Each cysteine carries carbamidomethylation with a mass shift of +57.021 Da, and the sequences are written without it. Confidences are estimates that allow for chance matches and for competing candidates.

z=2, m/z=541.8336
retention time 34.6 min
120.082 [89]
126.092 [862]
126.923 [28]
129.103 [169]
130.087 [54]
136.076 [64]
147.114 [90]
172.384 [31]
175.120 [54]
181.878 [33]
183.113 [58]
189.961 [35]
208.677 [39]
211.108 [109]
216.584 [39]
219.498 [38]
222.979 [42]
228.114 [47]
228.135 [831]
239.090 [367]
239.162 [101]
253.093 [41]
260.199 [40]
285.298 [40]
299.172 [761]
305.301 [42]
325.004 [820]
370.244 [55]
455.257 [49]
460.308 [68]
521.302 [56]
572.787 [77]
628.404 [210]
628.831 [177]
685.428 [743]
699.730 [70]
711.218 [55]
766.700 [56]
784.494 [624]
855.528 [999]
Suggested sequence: [+42.0106]-GKAVGPASILK
Confidence: probable
PTMs: acetylation on the N-terminus; Precursor error: +2.9 ppm; Bonds covered: 7 of 10; Taxon: Homo sapiens; Neutral mass: 1081.653 Da; Order not shown by the fragments: G1-K2, P6-A7, S8-I9
Peak annotations:
855.528 y_9
228.135 b_2
299.172 b_3
685.428 y_7
784.494 y_8
628.404 y_6
129.103 y_1-H2O
211.108 b_2-NH3
147.114 y_1
460.308 y_4
130.087 y_1-NH3
455.257 b_5
260.199 y_2

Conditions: Species: Homo sapiens. Protease for the digest: trypsin. Acquired with HCD fragmentation.